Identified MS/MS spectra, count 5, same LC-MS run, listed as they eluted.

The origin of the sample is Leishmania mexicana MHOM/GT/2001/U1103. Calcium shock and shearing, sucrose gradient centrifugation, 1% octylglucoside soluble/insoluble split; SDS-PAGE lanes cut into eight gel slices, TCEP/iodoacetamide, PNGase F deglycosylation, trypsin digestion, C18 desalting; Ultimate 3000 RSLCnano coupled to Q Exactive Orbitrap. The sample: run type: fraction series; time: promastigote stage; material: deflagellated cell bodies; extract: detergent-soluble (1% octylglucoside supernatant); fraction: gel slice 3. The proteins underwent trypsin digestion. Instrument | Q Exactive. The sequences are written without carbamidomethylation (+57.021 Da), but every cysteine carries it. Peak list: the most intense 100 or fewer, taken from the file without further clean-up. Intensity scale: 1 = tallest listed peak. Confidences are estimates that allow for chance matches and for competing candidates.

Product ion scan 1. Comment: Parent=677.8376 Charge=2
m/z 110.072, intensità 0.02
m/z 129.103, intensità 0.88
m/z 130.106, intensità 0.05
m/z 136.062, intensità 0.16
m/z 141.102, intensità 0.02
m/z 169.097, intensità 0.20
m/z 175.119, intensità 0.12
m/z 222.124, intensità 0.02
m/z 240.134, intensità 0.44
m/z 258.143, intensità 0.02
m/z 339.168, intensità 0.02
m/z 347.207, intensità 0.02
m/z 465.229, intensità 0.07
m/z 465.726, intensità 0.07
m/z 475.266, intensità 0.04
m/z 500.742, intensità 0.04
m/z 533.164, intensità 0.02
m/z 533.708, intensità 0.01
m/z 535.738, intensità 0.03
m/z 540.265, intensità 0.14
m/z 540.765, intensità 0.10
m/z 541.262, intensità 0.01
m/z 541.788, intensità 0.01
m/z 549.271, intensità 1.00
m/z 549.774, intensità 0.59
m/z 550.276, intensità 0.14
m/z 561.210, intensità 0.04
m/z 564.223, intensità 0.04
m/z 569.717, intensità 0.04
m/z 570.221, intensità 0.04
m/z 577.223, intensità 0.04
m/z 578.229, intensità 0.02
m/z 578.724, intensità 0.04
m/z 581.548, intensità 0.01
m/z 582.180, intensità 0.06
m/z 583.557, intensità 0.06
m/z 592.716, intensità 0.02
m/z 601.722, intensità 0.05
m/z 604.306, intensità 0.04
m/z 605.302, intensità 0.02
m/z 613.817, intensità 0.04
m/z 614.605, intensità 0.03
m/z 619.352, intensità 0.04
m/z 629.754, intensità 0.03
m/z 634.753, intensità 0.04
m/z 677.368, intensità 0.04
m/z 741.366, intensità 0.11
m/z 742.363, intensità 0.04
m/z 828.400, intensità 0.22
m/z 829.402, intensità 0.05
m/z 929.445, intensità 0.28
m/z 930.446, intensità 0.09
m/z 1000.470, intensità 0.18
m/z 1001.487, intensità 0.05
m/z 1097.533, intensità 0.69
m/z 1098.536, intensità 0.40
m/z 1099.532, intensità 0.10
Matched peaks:
mz,ion
549.271,y10(2+)
1097.533,y10
549.774,y10(2+)+i
240.134,b2-H2O
1098.536,y10+i
929.445,y8
828.400,y7
169.097,internal PA
1000.470,y9
550.276,y10(2+)+2i
540.265,b10(2+)
175.119,y1
741.366,y6
1099.532,y10+2i
540.765,b10(2+)+i
930.446,y8+i
465.229,y8(2+)
465.726,y8(2+)+i
829.402,y7+i
475.266,y4
604.306,y5
500.742,y9(2+)
110.072,imm H
258.143,b2
347.207,y3
141.102,internal PA-CO
541.262,b10(2+)+2i
Leading candidate: EKPATSHEQATR [confident, 99%]
Error: -2.2 ppm
Explained intensity: 72%
Bond coverage: 10 of 11
Species: Leishmania mexicana
Neutral mass: 1353.661 Da

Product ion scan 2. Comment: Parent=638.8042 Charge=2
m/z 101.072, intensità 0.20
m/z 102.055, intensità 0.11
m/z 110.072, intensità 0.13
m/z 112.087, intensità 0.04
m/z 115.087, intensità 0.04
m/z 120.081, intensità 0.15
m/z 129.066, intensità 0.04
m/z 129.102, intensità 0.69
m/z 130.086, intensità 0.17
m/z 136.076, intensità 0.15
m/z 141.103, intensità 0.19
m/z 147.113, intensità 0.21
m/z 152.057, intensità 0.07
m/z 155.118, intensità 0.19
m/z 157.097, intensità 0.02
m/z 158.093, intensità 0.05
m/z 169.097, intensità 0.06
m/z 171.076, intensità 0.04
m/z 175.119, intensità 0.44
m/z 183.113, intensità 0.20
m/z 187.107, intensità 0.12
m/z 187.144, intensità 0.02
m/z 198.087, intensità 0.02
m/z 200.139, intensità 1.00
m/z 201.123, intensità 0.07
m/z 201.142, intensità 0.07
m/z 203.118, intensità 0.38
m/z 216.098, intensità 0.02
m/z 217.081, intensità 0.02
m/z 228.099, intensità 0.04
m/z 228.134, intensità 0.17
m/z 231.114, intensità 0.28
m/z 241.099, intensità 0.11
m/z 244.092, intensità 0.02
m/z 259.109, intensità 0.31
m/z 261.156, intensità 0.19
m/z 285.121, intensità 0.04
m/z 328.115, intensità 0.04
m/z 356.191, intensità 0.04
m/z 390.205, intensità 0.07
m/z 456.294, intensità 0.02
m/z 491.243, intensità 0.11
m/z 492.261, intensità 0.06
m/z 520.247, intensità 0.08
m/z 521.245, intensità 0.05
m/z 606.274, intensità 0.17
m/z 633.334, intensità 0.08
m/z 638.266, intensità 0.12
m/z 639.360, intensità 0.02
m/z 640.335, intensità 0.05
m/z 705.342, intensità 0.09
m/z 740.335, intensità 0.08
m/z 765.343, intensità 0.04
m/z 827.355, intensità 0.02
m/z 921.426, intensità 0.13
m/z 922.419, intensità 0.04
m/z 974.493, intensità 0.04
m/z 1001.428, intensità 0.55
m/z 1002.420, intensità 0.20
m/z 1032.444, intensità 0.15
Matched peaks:
mz,ion
200.139,a2
129.102,y1-H2O
147.113,y1
101.072,imm Q
261.156,y2
606.274,y5
130.086,y1-NH3
228.134,b2
1032.444,y9-NH3
921.426,y8
491.243,y4
102.055,imm E
705.342,y6
201.142,a2+i
356.191,b3
Leading candidate: NIQSEVDTENK [confident, 99%]
Error: -0.3 ppm
Explained intensity: 42%
Bond coverage: 7 of 10
Species: Leishmania mexicana
Neutral mass: 1275.594 Da

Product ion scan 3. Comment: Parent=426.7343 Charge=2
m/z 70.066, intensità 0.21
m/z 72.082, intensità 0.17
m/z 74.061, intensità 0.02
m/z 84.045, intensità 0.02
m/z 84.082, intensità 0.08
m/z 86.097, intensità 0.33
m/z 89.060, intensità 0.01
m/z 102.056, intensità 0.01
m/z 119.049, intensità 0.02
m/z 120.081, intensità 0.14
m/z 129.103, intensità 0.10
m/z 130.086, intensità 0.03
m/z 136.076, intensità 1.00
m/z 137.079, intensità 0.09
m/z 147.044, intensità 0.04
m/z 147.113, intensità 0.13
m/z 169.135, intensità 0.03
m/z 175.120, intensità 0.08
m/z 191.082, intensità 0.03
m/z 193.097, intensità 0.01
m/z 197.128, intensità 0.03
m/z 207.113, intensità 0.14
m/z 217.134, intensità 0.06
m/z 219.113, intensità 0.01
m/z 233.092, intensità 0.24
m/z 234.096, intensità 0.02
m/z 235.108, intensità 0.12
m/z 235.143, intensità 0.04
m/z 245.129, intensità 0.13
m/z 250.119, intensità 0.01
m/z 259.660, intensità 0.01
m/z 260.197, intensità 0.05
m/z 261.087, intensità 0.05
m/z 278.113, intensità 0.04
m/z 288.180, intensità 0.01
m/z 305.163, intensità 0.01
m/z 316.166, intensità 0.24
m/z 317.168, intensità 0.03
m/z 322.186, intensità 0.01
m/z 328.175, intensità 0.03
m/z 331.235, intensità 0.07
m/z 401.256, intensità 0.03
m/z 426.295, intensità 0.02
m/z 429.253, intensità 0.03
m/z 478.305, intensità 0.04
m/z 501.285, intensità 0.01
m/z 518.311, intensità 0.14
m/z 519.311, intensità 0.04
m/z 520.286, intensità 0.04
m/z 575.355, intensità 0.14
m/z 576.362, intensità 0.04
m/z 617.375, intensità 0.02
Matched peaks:
mz,ion
136.076,imm Y
86.097,imm L/I
316.166,internal PFA
70.066,imm P
575.355,y5
120.081,imm F
245.129,internal PF
147.113,y1
129.103,y1-H2O
137.079,imm Y+i
84.082,imm K-NH3
331.235,y3
217.134,internal PF-CO
261.087,b2-NH3
260.197,y2
478.305,y4
576.362,y5+i
278.113,b2
317.168,internal PFA+i
130.086,y1-NH3
429.253,internal PFAL
250.119,a2
288.180,y5(2+)
219.113,internal FA
Leading candidate: YNPFALK [confident, 99%]
Error: -0.1 ppm
Explained intensity: 69%
Bond coverage: 5 of 6
Species: Leishmania mexicana
Neutral mass: 851.454 Da

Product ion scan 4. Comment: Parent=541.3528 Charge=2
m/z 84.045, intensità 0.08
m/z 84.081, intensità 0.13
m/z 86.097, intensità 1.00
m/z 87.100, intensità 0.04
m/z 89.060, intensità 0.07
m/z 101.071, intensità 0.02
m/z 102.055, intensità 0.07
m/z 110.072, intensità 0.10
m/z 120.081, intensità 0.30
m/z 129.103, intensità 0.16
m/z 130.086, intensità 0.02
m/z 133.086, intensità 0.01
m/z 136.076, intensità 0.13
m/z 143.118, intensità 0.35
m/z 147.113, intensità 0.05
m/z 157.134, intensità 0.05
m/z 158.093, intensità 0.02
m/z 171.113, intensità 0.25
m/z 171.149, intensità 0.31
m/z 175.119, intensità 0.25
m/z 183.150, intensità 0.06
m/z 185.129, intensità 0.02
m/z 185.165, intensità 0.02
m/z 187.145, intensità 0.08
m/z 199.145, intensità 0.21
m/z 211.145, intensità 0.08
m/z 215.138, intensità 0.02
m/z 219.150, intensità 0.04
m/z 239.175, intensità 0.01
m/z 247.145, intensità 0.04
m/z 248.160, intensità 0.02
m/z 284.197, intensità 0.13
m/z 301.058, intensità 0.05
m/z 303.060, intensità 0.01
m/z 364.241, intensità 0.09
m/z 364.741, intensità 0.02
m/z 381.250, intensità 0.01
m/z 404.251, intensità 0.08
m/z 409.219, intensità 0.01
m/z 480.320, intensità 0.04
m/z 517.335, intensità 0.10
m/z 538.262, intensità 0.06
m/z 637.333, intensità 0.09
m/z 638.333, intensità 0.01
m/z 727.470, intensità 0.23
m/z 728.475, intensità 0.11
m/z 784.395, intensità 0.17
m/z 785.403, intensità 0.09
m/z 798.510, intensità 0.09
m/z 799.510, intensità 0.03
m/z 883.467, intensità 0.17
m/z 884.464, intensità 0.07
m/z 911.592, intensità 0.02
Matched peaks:
mz,ion
86.097,imm L/I
143.118,a2
171.113,b2
727.470,y7
129.103,y1-H2O
84.081,imm K-NH3
284.197,b3
728.475,y7+i
517.335,y5
798.510,y8
364.241,y7(2+)
404.251,y4
211.145,internal PL
183.150,internal PL-CO
157.134,internal IA-CO
147.113,y1
87.100,imm L/I+i
480.320,internal PLIGV
799.510,y8+i
185.129,internal IA
130.086,y1-NH3
248.160,y2
364.741,y7(2+)+i
911.592,y9
381.250,internal VIAP
Leading candidate: AVIAPLIGVTK [confident, 99%]
Error: +0.3 ppm
Explained intensity: 56%
Bond coverage: 7 of 10
Species: Leishmania mexicana
Neutral mass: 1080.691 Da
Apparently also in the isolation window: VVVFVEYAR, 2+, precursor 541.30. Ions: y1 175.119, b2 199.145, y3 409.219, y4 538.262, y5 637.333, y6 784.395, y7 883.467

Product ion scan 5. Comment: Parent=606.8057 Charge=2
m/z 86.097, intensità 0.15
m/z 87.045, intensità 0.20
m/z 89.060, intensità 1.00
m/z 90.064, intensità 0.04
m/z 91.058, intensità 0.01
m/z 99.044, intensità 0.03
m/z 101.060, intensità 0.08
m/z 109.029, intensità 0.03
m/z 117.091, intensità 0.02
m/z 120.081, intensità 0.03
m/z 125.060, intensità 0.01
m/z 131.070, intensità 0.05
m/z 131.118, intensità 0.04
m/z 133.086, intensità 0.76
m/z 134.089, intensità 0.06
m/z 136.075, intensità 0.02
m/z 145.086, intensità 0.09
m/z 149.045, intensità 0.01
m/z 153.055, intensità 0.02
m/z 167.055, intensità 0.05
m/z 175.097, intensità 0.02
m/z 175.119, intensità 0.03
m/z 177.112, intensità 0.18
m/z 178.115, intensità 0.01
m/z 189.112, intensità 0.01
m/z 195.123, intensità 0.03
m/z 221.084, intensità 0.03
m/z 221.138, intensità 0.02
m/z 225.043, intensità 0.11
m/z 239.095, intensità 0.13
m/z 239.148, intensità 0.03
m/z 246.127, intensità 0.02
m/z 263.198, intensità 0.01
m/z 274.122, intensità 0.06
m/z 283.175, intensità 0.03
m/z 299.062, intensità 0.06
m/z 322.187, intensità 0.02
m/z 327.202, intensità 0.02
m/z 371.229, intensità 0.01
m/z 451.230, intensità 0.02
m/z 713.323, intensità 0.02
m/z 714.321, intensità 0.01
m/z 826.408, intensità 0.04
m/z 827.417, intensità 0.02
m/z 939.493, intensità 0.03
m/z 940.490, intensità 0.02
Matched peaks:
mz,ion
86.097,imm L/I
274.122,b2
826.408,y6
120.081,imm F
939.493,y7
175.119,y1
940.490,y7+i
827.417,y6+i
713.323,y5
322.187,y2
246.127,a2
451.230,y3
714.321,y5+i
Leading candidate: LCILFDEFR [fairly confident, 90%]
Error: -3.3 ppm
Explained intensity: 13%
Bond coverage: 6 of 8
Species: Leishmania mexicana
Neutral mass: 1211.597 Da